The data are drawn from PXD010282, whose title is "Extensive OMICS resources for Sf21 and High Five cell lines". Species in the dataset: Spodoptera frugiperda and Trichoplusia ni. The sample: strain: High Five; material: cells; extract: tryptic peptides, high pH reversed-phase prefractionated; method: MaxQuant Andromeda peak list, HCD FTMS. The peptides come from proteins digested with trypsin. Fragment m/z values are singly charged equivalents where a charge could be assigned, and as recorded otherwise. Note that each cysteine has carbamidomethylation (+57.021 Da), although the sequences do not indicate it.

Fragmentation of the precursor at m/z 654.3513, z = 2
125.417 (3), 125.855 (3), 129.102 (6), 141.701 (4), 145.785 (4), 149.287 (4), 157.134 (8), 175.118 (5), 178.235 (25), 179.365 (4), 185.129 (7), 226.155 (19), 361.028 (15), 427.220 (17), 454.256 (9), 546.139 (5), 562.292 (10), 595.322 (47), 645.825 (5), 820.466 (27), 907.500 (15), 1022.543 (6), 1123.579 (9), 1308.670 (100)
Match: AITDSPKPPPER [0.99]
Calculated monoisotopic mass: 1306.6881 Da
Intensity explained: 40%
Backbone bonds with an ion: 6 of 11
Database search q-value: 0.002
Source protein: 6-phosphogluconolactonase (LOC113503107, A0A7E5WIW6)
Position in protein: 161-172
Taxon: Trichoplusia ni
Peak identities: 157.134 = a2 | 175.118 = y1 | 185.129 = b2 | 454.256 = b9 2+ | 562.292 = y10 2+ | 595.322 = y5 | 820.466 = y7 | 907.500 = b9 | 1022.543 = y9 | 1123.579 = y10